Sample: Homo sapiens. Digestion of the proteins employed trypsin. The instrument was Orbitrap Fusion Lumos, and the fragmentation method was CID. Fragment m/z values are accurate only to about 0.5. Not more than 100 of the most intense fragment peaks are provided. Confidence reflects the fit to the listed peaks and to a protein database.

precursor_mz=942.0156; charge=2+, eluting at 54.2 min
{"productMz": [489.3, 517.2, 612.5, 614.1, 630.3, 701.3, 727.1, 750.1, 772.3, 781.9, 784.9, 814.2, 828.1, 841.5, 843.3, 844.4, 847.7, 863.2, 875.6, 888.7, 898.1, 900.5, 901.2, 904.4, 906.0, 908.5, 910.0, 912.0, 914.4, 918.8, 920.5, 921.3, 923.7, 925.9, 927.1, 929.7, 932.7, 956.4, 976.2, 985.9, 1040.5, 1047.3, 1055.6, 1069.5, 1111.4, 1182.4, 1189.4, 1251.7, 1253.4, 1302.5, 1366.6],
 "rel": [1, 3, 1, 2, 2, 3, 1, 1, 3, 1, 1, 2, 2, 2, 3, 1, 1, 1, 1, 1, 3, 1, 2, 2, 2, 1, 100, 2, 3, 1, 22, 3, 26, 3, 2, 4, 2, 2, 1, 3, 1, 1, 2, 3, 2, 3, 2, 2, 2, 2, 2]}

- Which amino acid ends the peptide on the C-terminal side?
  Arginine [R].

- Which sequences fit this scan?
  - (+229.16)-SAELAAALLSIYM(+15.99)ER 0.99

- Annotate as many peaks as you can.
  517.2,b3
614.1,y4
630.3,b4
701.3,b5
772.3,b6
814.2,y6
843.3,b7
844.4,b7 13C
956.4,b8
1069.5,b9
1111.4,y9
1182.4,y10
1253.4,y11

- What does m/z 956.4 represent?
  mz=956.4; ion=b8; description=the first 8 residues (SAELAAAL), charge 1+

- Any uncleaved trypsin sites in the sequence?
  None present.